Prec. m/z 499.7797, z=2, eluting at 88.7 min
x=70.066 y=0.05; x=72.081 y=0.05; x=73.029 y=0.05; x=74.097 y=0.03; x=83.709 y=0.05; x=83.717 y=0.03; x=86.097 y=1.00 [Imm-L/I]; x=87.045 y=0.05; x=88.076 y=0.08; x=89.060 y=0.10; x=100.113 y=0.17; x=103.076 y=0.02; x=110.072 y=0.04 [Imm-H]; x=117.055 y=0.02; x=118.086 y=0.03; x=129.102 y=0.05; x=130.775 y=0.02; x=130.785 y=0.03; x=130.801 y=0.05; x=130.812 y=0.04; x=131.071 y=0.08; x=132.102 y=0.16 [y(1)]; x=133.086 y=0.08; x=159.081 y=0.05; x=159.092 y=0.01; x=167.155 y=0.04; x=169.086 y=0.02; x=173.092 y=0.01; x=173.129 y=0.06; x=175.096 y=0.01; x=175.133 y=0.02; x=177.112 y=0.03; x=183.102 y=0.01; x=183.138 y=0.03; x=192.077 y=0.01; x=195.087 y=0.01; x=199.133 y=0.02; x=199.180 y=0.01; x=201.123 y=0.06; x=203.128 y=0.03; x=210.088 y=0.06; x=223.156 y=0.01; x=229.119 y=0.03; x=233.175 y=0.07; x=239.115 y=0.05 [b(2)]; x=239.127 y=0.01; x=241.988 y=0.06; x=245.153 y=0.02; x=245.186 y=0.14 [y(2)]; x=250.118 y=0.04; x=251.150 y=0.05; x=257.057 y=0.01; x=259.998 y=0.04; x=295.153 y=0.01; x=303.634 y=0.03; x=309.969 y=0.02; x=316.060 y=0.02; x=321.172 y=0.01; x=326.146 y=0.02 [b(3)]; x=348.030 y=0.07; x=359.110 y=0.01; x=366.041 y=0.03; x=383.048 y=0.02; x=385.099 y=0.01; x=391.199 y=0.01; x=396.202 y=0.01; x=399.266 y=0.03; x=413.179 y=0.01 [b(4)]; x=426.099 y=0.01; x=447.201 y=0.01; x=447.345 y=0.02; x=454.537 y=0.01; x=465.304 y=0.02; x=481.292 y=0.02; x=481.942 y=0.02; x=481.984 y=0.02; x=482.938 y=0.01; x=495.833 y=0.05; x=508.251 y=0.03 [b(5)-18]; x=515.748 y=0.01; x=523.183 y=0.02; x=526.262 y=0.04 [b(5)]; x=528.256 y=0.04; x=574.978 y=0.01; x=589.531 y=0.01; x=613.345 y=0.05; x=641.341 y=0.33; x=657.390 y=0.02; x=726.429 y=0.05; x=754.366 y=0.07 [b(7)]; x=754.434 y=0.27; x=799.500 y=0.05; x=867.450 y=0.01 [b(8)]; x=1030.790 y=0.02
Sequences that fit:
  THSSLLDLI (99%)
Mods: none
Monoisotopic mass: 997.5444 Da
Precursor mass error: +0.4 ppm
Bonds covered: 6 of 8
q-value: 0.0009
Taxon: Homo sapiens
Measured neutral mass: 997.545 Da
Order taken from the database: T1-H2, L6-D7

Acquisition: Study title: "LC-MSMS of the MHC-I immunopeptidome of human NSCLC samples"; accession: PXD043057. Biological source: Homo sapiens. Recorded for this sample: material: lung tumor tissue; clinical group: non-small cell lung carcinoma; extract: MHC class I immunoprecipitation (W6/32), eluted peptides. Digestion protocol: none (no protease). Instrument | orbitrap.